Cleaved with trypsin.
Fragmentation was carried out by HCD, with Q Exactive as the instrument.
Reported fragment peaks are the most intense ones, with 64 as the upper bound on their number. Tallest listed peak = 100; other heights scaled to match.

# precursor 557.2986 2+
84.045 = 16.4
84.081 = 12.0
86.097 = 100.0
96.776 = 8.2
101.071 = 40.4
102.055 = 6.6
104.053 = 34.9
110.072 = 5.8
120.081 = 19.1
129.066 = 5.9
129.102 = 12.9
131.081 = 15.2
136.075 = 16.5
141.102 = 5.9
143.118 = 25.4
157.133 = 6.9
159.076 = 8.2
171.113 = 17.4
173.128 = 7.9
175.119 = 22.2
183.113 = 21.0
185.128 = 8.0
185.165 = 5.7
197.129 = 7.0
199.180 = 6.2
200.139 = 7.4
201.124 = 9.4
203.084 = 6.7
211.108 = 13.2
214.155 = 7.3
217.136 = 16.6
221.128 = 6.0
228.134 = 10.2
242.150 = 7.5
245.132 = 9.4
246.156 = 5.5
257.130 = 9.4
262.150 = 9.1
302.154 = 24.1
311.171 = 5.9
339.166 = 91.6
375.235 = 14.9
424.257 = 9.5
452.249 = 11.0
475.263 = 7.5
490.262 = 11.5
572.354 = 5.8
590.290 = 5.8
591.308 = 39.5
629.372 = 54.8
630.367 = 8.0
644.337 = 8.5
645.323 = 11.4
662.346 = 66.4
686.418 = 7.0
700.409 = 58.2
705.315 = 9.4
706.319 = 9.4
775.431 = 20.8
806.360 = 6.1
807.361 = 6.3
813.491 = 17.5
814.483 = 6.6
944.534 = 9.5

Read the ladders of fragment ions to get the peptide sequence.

With a charge of 2+, the precursor at m/z 557.2986 amounts to 1112.583 Da as a neutral molecule.

y ladder, starting at 19.018 for water plus a proton, read from the C-terminus:
y1 175.119: +156.101 = R
y2 262.150: +87.031 = S
y3 375.235: +113.085 = L/I
y4 490.262: +115.027 = D
y5 591.308: +101.046 = T
y6 662.346: +71.038 = A
y7 775.431: +113.085 = L/I
How far from the last y ion to MH+? 338.16 = unidentified residues

Series: b; read from: N-terminus; start: a proton (1.007):
b(n) 211.108: +210.101 = unidentified residues
b(n) 339.166: +128.058 = Q
b(n) 452.249: +113.083 = L/I

These singly charged ions give only part of the sequence: <210.101>QLATDLSR. Read L as L or I.

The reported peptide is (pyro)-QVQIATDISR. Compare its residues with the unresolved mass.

210.101: (pyro)-QV, 210.100 by calculation
Calculated mass 1112.583 Da; observed 1112.583 Da.

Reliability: very high, 99%
Peaks accounted for: [(84.045, "a1"), (86.097, "imm(L/I)"), (101.071, "imm(Q)"), (157.133, "int. IA-CO"), (173.128, "int. IS-CO"), (175.119, "y1"), (183.113, "a2"), (185.128, "int. IA"), (200.139, "int. VQ-CO"), (201.124, "int. IS"), (211.108, "b2"), (214.155, "int. QI-CO"), (228.134, "int. VQ"), (242.150, "int. QI"), (262.150, "y2"), (311.171, "a3"), (339.166, "b3"), (375.235, "y3"), (424.257, "a4"), (452.249, "b4"), (490.262, "y4"), (591.308, "y5"), (644.337, "y6-H2O"), (645.323, "y6-NH3"), (662.346, "y6"), (775.431, "y7")]